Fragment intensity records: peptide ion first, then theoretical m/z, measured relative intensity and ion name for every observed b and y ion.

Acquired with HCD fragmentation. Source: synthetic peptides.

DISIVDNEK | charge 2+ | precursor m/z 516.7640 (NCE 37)
[147.113,19] (y1)
[229.118,50] (b2)
[276.155,17] (y2)
[316.150,15] (b3)
[390.198,50] (y3)
[505.225,63] (y4)
[604.294,100] (y5)
[717.378,22] (y6)
[804.410,95] (y7)

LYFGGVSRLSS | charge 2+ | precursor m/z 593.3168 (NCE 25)
[106.050,1] (y1)
[193.082,6] (y2)
[277.155,83] (b2)
[306.166,1] (y3)
[424.223,9] (b3)
[440.737,4] (b8^2+)
[455.243,36] (y9^2+)
[462.267,4] (y4)
[481.245,3] (b4)
[497.279,2] (b9^2+)
[536.775,7] (y10^2+)
[538.266,1] (b5)
[540.795,4] (b10^2+)
[549.299,20] (y5)
[637.334,2] (b6)
[648.367,6] (y6)
[705.389,19] (y7)
[762.410,58] (y8)
[880.468,3] (b8)
[909.479,100] (y9)
[993.552,3] (b9)
[1072.542,7] (y10)

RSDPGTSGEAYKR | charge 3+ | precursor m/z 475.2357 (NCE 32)
[175.119,16] (y1)
[228.614,5] (b4^2+)
[233.642,3] (y3^2+)
[244.140,2] (b2)
[257.124,7] (b5^2+)
[269.161,14] (y4^2+)
[303.214,10] (y2)
[307.648,4] (b6^2+)
[333.682,4] (y5^2+)
[359.167,100] (b3)
[362.193,17] (y6^2+)
[405.709,27] (y7^2+)
[456.220,9] (b4)
[466.277,27] (y3)
[484.743,1] (y9^2+)
[513.242,57] (b5)
[533.270,15] (y10^2+)
[537.314,53] (y4)
[614.289,27] (b6)
[666.357,21] (y5)
[701.321,8] (b7)
[723.378,54] (y6)
[758.343,15] (b8)
[810.410,42] (y7)
[887.385,7] (b9)
[911.458,6] (y8)
[958.422,2] (b10)
[968.480,4] (y9)

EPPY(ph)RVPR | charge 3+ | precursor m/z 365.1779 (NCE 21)
[272.172,3] (y2)
[385.689,8] (y5^2+)
[434.215,100] (y6^2+)

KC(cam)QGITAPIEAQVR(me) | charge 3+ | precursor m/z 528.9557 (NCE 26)
[189.135,4] (y1)
[288.203,3] (y2)
[344.676,7] (b6^2+)
[380.195,7] (b7^2+)
[413.743,100] (y7^2+)
[416.262,7] (y3)
[428.721,9] (b8^2+)
[449.261,9] (y8^2+)
[474.213,4] (b4)
[485.263,1] (b9^2+)
[487.299,23] (y4)
[549.784,2] (b10^2+)
[587.297,9] (b5)
[616.341,59] (y5)
[688.345,17] (b6)
[729.425,20] (y6)
[759.382,57] (b7)
[826.478,49] (y7)
[897.515,2] (y8)
[969.519,5] (b9)
[998.563,2] (y9)

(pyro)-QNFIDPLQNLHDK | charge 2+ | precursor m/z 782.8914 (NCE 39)
[147.113,13] (y1)
[226.082,35] (b2)
[262.140,34] (y2)
[373.151,99] (b3)
[399.199,100] (y3)
[434.238,3] (y7^2+)
[482.764,16] (y8^2+)
[486.235,11] (b4)
[512.283,29] (y4)
[540.278,3] (y9^2+)
[601.262,5] (b5)
[626.326,37] (y5)
[698.314,1] (b6)
[754.384,25] (y6)
[867.468,19] (y7)
[964.521,73] (y8)
[1079.548,18] (y9)
[1192.632,3] (y10)

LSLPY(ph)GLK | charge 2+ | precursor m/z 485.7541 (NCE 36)
[147.113,6] (y1)
[201.123,19] (b2)
[260.197,1] (y2)
[317.218,12] (y3)
[329.154,20] (y5^2+)
[385.696,3] (y6^2+)
[560.248,13] (y4)
[657.301,100] (y5)
[770.385,13] (y6)
[857.417,12] (y7)